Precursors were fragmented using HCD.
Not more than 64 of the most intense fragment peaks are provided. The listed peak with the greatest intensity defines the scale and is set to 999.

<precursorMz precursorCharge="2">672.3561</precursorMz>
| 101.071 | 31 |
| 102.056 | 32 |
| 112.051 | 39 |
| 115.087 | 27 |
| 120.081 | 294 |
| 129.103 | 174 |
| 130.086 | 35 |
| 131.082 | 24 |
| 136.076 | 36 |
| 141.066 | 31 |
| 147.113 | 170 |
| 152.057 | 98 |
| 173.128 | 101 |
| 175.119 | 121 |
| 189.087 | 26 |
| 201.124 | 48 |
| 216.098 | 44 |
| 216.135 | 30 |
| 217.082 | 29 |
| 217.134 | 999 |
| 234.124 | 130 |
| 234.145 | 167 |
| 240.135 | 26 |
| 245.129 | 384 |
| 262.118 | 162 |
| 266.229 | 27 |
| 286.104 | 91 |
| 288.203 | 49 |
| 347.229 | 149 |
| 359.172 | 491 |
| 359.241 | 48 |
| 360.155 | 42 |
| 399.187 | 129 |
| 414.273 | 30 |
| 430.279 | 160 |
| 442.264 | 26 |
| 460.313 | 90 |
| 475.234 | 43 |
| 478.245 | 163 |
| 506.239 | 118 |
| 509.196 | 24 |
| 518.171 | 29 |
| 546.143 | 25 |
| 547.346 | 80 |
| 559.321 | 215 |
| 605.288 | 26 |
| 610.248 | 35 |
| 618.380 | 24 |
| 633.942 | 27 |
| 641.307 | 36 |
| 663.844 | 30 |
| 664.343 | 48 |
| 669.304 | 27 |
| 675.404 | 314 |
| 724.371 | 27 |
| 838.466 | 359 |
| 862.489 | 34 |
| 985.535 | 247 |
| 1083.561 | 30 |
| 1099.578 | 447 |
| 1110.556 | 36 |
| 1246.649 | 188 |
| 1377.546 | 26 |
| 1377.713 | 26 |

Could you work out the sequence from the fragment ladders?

The precursor, m/z 672.3561 with charge state 2+, has neutral mass 1342.698 Da.

y series, C-terminal end first, starting from the mass of water plus a proton (19.018):
y1 147.113: +128.095 = K
y2 234.145: +87.032 = S
y3 347.229: +113.084 = L/I
y4 460.313: +113.084 = L/I
y5 547.346: +87.033 = S
y6 618.380: +71.034 = A
y7 675.404: +57.024 = G
y8 838.466: +163.062 = Y
y9 985.535: +147.069 = F
y10 1099.578: +114.043 = N
y11 1246.649: +147.071 = F
Spacing between the final y ion and MH+: 97.06 = P

Here is the b series, read from the N-terminus and starting from a proton (1.007):
b2 245.129: +244.122 = possibly F + P, or L/I + M (order not shown)
b3 359.172: +114.043 = N
b4 506.239: +147.067 = F
b5 669.304: +163.065 = Y
b? 1110.556: +441.252 = an unassigned stretch
Beyond the last b ion, up to the whole peptide (MH+, less water): 215.14 = possibly K + S (order not shown)

The assignment is PFNFYGASLLSK, and calculation gives its mass as 1342.692 Da. The ladders do not distinguish L from I.

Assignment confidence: 99%
Assigned peaks: {"imm(F)": 120.08, "y1-H2O": 129.10, "y1-NH3": 130.09, "imm(Y)": 136.08, "y1": 147.11, "int SL-CO": 173.13, "int SL": 201.12, "int GAS": 216.10, "y2-H2O": 216.14, "a2": 217.13, "int FN-CO": 234.12, "y2": 234.15, "b2": 245.13, "int FN": 262.12, "y3": 347.23, "b3": 359.17, "y4": 460.31, "a4": 478.25, "b4": 506.24, "y5": 547.35, "y6": 618.38, "a5": 641.31, "prec-NH3 2+": 663.84, "prec-NH3 2+ iso1": 664.34, "b5": 669.30, "y7": 675.40, "y8": 838.47, "y9": 985.54, "y10": 1099.58, "b10": 1110.56, "y11": 1246.65}